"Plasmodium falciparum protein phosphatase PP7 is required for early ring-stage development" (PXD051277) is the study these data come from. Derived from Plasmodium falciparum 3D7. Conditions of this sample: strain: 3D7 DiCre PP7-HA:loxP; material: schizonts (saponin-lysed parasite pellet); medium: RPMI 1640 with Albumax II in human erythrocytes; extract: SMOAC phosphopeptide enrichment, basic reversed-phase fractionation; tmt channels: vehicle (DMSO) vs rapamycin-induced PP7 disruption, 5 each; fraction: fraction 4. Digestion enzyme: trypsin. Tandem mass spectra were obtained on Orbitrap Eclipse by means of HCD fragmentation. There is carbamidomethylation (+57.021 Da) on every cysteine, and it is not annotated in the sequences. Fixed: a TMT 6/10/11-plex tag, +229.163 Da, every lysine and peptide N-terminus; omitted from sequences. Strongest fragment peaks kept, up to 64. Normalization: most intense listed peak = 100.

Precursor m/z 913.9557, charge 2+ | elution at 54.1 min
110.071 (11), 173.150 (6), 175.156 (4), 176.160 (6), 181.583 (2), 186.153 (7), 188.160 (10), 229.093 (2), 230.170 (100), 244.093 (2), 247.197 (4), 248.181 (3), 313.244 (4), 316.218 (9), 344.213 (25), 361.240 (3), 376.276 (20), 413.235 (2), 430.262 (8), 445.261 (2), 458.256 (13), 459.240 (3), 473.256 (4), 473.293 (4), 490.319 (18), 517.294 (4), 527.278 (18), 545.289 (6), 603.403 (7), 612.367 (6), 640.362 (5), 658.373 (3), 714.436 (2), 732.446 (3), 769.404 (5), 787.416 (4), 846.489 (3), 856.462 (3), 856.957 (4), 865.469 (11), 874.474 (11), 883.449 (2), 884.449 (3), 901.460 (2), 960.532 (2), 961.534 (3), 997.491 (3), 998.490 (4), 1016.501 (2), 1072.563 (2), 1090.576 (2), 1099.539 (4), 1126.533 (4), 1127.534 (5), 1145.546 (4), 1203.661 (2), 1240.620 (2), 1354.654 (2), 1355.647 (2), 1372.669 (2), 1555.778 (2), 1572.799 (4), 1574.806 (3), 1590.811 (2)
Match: NNS[Phospho]LENNEINK
Assignment confidence: confident
Other candidates: -
Formula: C67[13C]8H126N19[15N]2O29P
Theoretical neutral mass: 1825.8977 Da
Share of listed intensity explained: 60%
Cleavages seen: 9 of 10
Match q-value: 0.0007
Organism: Plasmodium falciparum
Order not fixed by the main ion series: S3-L4
Peak annotations: 376.28 y1 | 490.32 y2 | 603.40 y3 | 732.45 y4 | 846.49 y5 | 960.53 y6 | 545.29 y7++ | 344.21 b1 | 458.26 b2 | 473.29 y2-NH3 | 714.44 y4-H2O | 527.28 b3-H3PO4 | 640.36 b4-H3PO4 | 769.40 b5-H3PO4 | 883.45 b6-H3PO4 | 997.49 b7-H3PO4 | 1126.53 b8-H3PO4 | 316.22 a1 | 430.26 a2 | 230.17 cleaved tag